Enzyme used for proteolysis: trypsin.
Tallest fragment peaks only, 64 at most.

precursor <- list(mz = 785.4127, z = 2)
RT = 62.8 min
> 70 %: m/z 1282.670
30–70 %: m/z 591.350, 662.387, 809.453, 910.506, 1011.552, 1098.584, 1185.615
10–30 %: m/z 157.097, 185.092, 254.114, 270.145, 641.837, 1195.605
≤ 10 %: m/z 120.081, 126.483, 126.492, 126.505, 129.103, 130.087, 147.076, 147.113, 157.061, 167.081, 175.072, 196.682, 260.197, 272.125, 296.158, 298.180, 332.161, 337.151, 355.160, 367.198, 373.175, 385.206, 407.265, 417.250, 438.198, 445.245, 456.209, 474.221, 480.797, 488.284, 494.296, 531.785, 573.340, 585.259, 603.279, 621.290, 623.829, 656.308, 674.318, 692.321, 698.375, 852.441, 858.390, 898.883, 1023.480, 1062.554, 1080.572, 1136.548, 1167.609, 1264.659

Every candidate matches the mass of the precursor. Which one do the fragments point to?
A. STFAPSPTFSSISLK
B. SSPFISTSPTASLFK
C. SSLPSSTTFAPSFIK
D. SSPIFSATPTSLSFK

C, i.e. SSLPSSTTFAPSFIK.

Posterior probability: 99%
Peak annotations:
ion	m/z
y12	1282.670
y5	591.350
y11	1185.615
y10	1098.584
y7	809.453
y8	910.506
y6	662.387
y9	1011.552
y12(2+)	641.837
b3-18	270.145
PS internal	185.092
PSS-18 internal	254.114
PS-28 internal	157.097
b2	175.072
PSS internal	272.125
y1	147.113
PSF internal	332.161
y2	260.197
imm. F	120.081
PSFI internal	445.245
PS-18 internal	167.081
y1-18	129.103
y1-17	130.087
y10-18	1080.572
y11-18	1167.609
y3	407.265
b2-18	157.061
y12-18	1264.659
y13(2+)	698.375
PSSTT internal	474.221
y5-18	573.340
a2	147.076
b4-18	367.198
PSSTTF internal	621.290
b4	385.206
y4	494.296
PSST internal	373.175